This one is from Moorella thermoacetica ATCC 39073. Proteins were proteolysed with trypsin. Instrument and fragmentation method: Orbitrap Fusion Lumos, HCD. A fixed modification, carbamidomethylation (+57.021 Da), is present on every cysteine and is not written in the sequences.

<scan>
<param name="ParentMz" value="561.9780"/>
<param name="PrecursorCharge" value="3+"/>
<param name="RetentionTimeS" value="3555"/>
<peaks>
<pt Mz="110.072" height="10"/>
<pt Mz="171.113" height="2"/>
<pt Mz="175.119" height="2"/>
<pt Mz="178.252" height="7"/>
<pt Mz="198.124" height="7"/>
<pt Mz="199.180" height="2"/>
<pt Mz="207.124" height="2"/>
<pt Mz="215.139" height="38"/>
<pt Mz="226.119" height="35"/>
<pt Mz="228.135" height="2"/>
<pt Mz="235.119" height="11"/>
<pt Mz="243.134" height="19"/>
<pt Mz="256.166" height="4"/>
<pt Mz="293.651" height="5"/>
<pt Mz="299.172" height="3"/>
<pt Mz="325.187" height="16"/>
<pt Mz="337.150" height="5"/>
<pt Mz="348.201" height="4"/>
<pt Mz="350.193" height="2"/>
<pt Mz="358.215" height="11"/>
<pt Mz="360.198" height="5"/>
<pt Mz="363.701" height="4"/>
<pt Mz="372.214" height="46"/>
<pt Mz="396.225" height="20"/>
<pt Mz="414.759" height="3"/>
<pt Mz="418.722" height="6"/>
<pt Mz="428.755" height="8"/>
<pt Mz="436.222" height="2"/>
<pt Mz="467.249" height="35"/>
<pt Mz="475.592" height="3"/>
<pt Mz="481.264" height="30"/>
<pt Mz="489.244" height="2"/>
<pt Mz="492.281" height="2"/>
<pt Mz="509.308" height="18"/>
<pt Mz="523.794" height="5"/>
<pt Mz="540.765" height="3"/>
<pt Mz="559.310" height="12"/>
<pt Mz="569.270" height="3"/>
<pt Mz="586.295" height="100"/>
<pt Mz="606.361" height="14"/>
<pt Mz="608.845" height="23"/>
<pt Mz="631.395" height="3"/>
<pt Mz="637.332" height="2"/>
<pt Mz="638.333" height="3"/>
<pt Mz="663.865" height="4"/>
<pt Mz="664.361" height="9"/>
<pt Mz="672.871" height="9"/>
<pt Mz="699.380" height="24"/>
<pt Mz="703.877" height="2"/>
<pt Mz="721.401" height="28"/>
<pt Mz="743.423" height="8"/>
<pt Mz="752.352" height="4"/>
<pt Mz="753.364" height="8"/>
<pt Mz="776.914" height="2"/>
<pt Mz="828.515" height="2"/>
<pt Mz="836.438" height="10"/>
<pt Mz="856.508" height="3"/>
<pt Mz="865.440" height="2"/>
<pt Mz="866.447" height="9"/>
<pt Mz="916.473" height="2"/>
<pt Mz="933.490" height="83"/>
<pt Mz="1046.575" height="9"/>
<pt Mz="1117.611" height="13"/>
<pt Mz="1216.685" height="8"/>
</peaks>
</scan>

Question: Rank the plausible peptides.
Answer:
1. IEPQVALPHLPENAR (prob. 0.99)

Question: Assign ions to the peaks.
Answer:
* 110.07 = immonium H
* 171.11 = VA internal
* 175.12 = y(1)
* 198.12 = PQ-CO internal
* 207.12 = PH-CO internal
* 215.14 = a(2)
* 226.12 = PQ internal
* 228.14 = QV internal
* 235.12 = PH internal
* 243.13 = b(2)
* 293.65 = y(5)^2
* 299.17 = QVA internal
* 325.19 = PQV internal
* 348.20 = LPH internal
* 350.19 = y(6)^2
* 360.20 = y(3)
* 396.23 = PQVA internal
* 418.72 = y(7)^2
* 467.25 = y(8)^2
* 489.24 = y(4)
* 509.31 = PQVAL internal
* 523.79 = y(9)^2
* 559.31 = y(10)^2
* 569.27 = y(5)-NH3
* 586.30 = y(5)
* 606.36 = PQVALP internal
* 608.85 = y(11)^2
* 663.87 = y(12)-H2O^2
* 664.36 = y(12)-NH3^2
* 672.87 = y(12)^2
* 699.38 = y(6)
* 721.40 = y(13)^2
* 776.91 = y(14)-H2O^2
* 836.44 = y(7)
* 916.47 = y(8)-NH3
* 933.49 = y(8)
* 1046.58 = y(9)
* 1117.61 = y(10)
* 1216.69 = y(11)
Likely co-fragmented peptide: AAILDFAANSK, charge 2, m/z 560.80; its peaks: b(3) 256.17, y(6) 637.33, y(7) 752.35, y(8) 865.44